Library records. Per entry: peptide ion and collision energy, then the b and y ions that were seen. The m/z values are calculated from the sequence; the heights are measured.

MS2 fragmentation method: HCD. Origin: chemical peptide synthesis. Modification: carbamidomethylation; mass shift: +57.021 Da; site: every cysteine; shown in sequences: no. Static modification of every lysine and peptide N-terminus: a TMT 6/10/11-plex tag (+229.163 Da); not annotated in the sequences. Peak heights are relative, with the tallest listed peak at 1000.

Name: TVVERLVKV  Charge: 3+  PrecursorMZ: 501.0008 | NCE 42
(118.086,40) [y1]
(331.218,410) [b1]
(407.753,410) [b5^2+]
(422.303,320) [y5^2+]
(430.286,840) [b2]
(464.295,60) [b6^2+]
(475.344,1000) [y2]
(486.824,60) [y6^2+]
(513.829,60) [b7^2+]
(529.355,690) [b3]
(536.358,140) [y7^2+]
(574.413,490) [y3]
(585.892,140) [y8^2+]
(658.397,280) [b4]
(687.497,270) [y4]
(814.498,10) [b5]
(972.640,10) [y6]
(1026.651,20) [b7]

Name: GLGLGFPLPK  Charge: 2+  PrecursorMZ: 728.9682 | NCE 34
(287.192,90) [b1]
(376.276,50) [y1]
(400.276,150) [b2]
(457.297,150) [b3]
(473.328,1000) [y2]
(570.381,240) [b4]
(586.413,40) [y3]
(627.403,250) [b5]
(683.465,610) [y4]
(774.471,520) [b6]
(830.534,70) [y5]
(871.524,30) [b7]
(887.555,140) [y6]
(984.608,220) [b8]
(1000.639,20) [y7]
(1057.661,60) [y8]
(1170.745,10) [y9]

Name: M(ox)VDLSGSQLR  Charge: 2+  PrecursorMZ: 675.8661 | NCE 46
(175.119,1000) [y1]
(288.203,130) [y2]
(324.177,20) [y6^2+]
(377.206,80) [b1]
(416.262,100) [y3]
(476.274,30) [b2]
(503.294,60) [y4]
(560.315,200) [y5]
(591.301,120) [b3]
(647.347,130) [y6]
(704.385,40) [b4]
(760.431,670) [y7]
(791.417,10) [b5]
(848.439,10) [b6]
(875.458,110) [y8]
(974.527,110) [y9]

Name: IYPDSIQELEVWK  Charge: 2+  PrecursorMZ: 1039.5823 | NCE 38
(343.254,1000) [b1]
(376.276,530) [y1]
(506.318,690) [b2]
(562.355,660) [y2]
(603.370,20) [b3]
(661.423,300) [y3]
(718.397,370) [b4]
(790.466,170) [y4]
(805.429,170) [b5]
(868.459,10) [y12^2+]
(903.550,130) [y5]
(918.513,120) [b6]
(1032.593,70) [y6]
(1046.572,60) [b7]
(1160.651,70) [y7]
(1175.615,90) [b8]
(1273.735,10) [y8]
(1288.699,60) [b9]
(1360.767,60) [y9]
(1417.741,70) [b10]
(1516.810,30) [b11]
(1572.847,70) [y11]
(1735.910,10) [y12]

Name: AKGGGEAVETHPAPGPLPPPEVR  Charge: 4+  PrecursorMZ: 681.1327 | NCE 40
(175.119,100) [y1]
(274.187,180) [y2]
(299.171,60) [y5^2+]
(301.207,40) [b1]
(347.698,180) [y6^2+]
(415.268,30) [b5^2+]
(479.790,250) [b6^2+]
(499.280,100) [b11^3+]
(500.283,60) [y4]
(515.308,630) [b7^2+]
(529.803,40) [y10^2+]
(531.631,50) [b12^3+]
(555.310,50) [b13^3+]
(564.843,590) [b8^2+]
(597.336,180) [y5]
(606.669,50) [b15^3+]
(629.364,1000) [b9^2+]
(679.888,740) [b10^2+]
(694.388,750) [y6]
(748.417,110) [b11^2+]
(807.472,40) [y7]
(832.462,50) [b13^2+]
(904.525,120) [y8]
(958.572,40) [b6]
(961.547,170) [y9]
(1029.609,80) [b7]
(1058.599,830) [y10]
(1128.678,60) [b8]
(1129.636,90) [y11]
(1226.689,190) [y12]
(1257.720,110) [b9]
(1358.768,120) [b10]

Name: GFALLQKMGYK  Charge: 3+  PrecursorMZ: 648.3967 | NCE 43
(287.192,430) [b1]
(376.276,550) [y1]
(434.260,630) [b2]
(505.297,1000) [b3]
(539.339,200) [y2]
(542.833,90) [y5^2+]
(596.361,590) [y3]
(606.862,50) [y6^2+]
(608.895,190) [b7^2+]
(618.381,850) [b4]
(663.404,80) [y7^2+]
(674.415,70) [b8^2+]
(702.926,70) [b9^2+]
(719.946,30) [y8^2+]
(727.401,410) [y4]
(731.465,360) [b5]
(755.465,40) [y9^2+]
(859.524,230) [b6]
(1084.659,50) [y5]

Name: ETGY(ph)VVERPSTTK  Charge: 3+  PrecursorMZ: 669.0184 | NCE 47
(359.213,1000) [b1]
(376.276,700) [y1]
(381.732,50) [y5^2+]
(459.782,260) [y6^2+]
(460.260,330) [b2]
(477.323,440) [y2]
(517.282,820) [b3]
(524.303,80) [y7^2+]
(573.838,60) [y8^2+]
(578.371,370) [y3]
(622.300,30) [b8^2+]
(623.372,50) [y9^2+]
(665.403,450) [y4]
(760.312,990) [b4]
(762.456,990) [y5]
(773.397,30) [y11^2+]
(815.390,50) [b12^2+]
(823.921,70) [y12^2+]
(859.380,380) [b5]
(958.448,160) [b6]
(1087.491,100) [b7]
(1146.668,60) [y8]

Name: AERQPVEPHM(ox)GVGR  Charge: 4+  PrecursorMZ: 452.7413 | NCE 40
(175.119,170) [y1]
(232.140,90) [y2]
(268.136,10) [y5^2+]
(293.679,240) [b3^2+]
(301.207,70) [b1]
(331.209,70) [y3]
(336.666,70) [y6^2+]
(357.708,520) [b4^2+]
(385.192,30) [y7^2+]
(388.230,550) [y4]
(406.235,160) [b5^2+]
(425.233,40) [b9^3+]
(430.250,110) [b2]
(455.769,430) [b6^2+]
(520.290,1000) [b7^2+]
(535.266,100) [y5]
(568.817,320) [b8^2+]
(586.351,100) [b3]
(637.346,30) [b9^2+]
(672.325,20) [y6]
(714.410,20) [b4]
(739.375,10) [b11^2+]
(769.377,10) [y7]
(811.462,10) [b5]
(910.531,20) [b6]
(1039.573,30) [b7]

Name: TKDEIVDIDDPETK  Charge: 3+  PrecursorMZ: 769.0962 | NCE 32
(331.218,10) [b1]
(344.742,20) [b2^2+]
(352.213,130) [y4^2+]
(376.276,100) [y1]
(402.255,320) [b3^2+]
(409.727,10) [y5^2+]
(466.776,280) [b4^2+]
(477.323,200) [y2]
(523.318,260) [b5^2+]
(572.853,240) [b6^2+]
(606.366,90) [y3]
(630.366,1000) [b7^2+]
(686.908,150) [b8^2+]
(703.419,970) [y4]
(744.422,340) [b9^2+]
(801.935,770) [b10^2+]
(803.503,30) [b3]
(818.446,160) [y5]
(850.461,20) [b11^2+]
(914.983,30) [b12^2+]
(932.545,30) [b4]
(933.473,160) [y6]
(1045.629,40) [b5]
(1046.557,100) [y7]
(1144.698,30) [b6]
(1161.584,80) [y8]
(1259.725,50) [b7]
(1373.736,20) [y10]
(1487.836,20) [b9]
(1502.779,20) [y11]
(1602.863,60) [b10]

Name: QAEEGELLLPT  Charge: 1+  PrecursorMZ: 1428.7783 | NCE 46
(217.118,70) [y2]
(358.229,1000) [b1]
(429.266,490) [b2]
(558.308,520) [b3]
(687.351,400) [b4]
(744.373,480) [b5]
(873.415,430) [b6]
(986.499,30) [b7]

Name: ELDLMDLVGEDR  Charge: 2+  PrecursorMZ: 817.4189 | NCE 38
(175.119,940) [y1]
(290.146,490) [y2]
(359.213,640) [b1]
(419.188,30) [y3]
(472.297,200) [b2]
(476.210,150) [y4]
(575.278,90) [y5]
(587.324,960) [b3]
(688.362,1000) [y6]
(700.408,310) [b4]
(803.389,90) [y7]
(831.448,140) [b5]
(934.430,110) [y8]
(946.475,860) [b6]
(1047.514,420) [y9]
(1059.559,240) [b7]
(1158.628,100) [b8]
(1162.541,120) [y10]
(1215.649,30) [b9]
(1275.625,130) [y11]
(1344.692,30) [b10]
(1459.719,80) [b11]

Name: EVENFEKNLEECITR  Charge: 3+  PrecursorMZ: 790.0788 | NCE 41
(175.119,939) [y1]
(276.167,122) [y2]
(359.213,1000) [b1]
(389.251,102) [y3]
(458.281,449) [b2]
(549.281,510) [y4]
(587.324,592) [b3]
(667.871,347) [b7^2+]
(678.324,428) [y5]
(696.379,245) [y9^2+]
(701.367,837) [b4]
(724.893,775) [b8^2+]
(781.435,326) [b9^2+]
(807.367,306) [y6]
(834.435,224) [y11^2+]
(845.956,571) [b10^2+]
(848.435,367) [b5]
(891.456,143) [y12^2+]
(910.478,490) [b11^2+]
(920.451,245) [y7]
(955.978,122) [y13^2+]
(977.478,408) [b6]
(990.493,184) [b12^2+]
(1005.512,224) [y14^2+]
(1034.494,469) [y8]
(1097.559,326) [b14^2+]

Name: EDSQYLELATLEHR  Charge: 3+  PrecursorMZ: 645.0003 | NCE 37
(175.119,220) [y1]
(312.178,290) [y2]
(328.180,30) [y5^2+]
(359.213,40) [b1]
(363.698,20) [y6^2+]
(441.220,100) [y3]
(474.240,130) [b2]
(554.305,130) [y4]
(561.272,120) [b3]
(655.352,300) [y5]
(689.330,1000) [b4]
(726.389,430) [y6]
(839.473,270) [y7]
(852.394,670) [b5]
(965.478,140) [b6]
(968.516,280) [y8]
(1081.600,80) [y9]
(1094.520,240) [b7]
(1207.604,10) [b8]
(1244.663,20) [y10]